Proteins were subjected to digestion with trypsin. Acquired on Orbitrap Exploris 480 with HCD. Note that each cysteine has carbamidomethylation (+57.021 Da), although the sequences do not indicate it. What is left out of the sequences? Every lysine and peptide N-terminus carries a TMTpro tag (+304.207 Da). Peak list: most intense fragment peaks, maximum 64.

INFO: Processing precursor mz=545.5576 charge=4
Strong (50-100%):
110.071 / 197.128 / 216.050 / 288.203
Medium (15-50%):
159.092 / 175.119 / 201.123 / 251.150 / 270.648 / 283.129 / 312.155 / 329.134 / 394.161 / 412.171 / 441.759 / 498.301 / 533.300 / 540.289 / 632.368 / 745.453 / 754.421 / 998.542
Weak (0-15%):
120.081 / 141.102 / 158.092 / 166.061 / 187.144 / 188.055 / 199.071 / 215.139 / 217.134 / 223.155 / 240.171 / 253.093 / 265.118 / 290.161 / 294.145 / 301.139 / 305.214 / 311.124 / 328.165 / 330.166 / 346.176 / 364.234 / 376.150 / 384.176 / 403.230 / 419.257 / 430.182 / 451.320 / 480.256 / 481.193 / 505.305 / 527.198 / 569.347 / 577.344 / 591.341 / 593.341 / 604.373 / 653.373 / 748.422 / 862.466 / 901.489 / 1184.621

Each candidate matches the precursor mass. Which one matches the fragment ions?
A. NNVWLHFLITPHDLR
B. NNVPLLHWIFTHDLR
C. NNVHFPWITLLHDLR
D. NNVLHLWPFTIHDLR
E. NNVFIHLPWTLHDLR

Best fit: D
Series b and y, matched ions: 8 for A, 9 for B, 9 for C, 17 for D and 10 for E.

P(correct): 0.99
Identified fragments: 110.07 -> immonium H; 120.08 -> immonium F; 158.09 -> y1-NH3+; 159.09 -> immonium W; 175.12 -> y1+; 187.14 -> internal TI-CO; 197.13 -> internal TI-H2O; 215.14 -> internal TI; 223.16 -> internal LH-CO; 251.15 -> internal LH; 253.09 -> internal HD; 270.65 -> y4++; 288.20 -> y2+; 305.21 -> intact tag; 328.17 -> internal PFT-H2O; 346.18 -> internal PFT; 364.23 -> internal LHL; 403.23 -> y3+; 419.26 -> b1+; 441.76 -> b5++; 498.30 -> b6++; 505.31 -> a2+; 533.30 -> b2+; 540.29 -> y4+; 591.34 -> b7++; 604.37 -> a3+; 632.37 -> b3+; 653.37 -> y5+; 745.45 -> b4+; 754.42 -> y6+; 901.49 -> y7+; 998.54 -> y8+; 1184.62 -> y9+